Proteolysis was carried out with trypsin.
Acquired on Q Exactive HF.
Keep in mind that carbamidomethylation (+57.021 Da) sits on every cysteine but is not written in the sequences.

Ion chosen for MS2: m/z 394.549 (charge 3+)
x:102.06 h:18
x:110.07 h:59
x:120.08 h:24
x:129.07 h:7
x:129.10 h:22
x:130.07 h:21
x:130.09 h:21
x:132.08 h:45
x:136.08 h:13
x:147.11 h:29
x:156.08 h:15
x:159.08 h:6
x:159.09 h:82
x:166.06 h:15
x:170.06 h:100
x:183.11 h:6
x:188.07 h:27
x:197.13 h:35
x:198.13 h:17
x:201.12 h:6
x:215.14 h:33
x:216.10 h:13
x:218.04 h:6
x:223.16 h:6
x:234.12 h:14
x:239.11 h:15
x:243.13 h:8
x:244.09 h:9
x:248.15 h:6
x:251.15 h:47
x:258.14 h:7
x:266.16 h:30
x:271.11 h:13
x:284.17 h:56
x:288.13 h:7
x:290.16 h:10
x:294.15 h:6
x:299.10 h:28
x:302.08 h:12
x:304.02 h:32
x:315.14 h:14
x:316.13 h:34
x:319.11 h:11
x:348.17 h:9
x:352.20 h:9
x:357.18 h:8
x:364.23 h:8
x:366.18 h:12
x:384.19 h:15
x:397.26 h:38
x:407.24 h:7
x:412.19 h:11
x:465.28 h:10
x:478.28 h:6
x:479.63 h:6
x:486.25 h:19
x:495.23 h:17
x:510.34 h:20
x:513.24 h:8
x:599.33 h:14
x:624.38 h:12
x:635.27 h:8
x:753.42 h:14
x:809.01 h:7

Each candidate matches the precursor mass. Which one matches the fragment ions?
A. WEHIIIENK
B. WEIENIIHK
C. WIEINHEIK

B.

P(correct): 99%
Matched peaks:
159.09  imm. W
110.07  imm. H
284.17  y2
397.26  y3
316.13  b2
266.16  y2-H2O
147.11  y1
129.10  y1-H2O
130.09  y1-NH3
510.34  y4
102.06  imm. E
753.42  y6
624.38  y5
357.18  IEN internal
364.23  IIH internal
288.13  a2
478.28  NIIH internal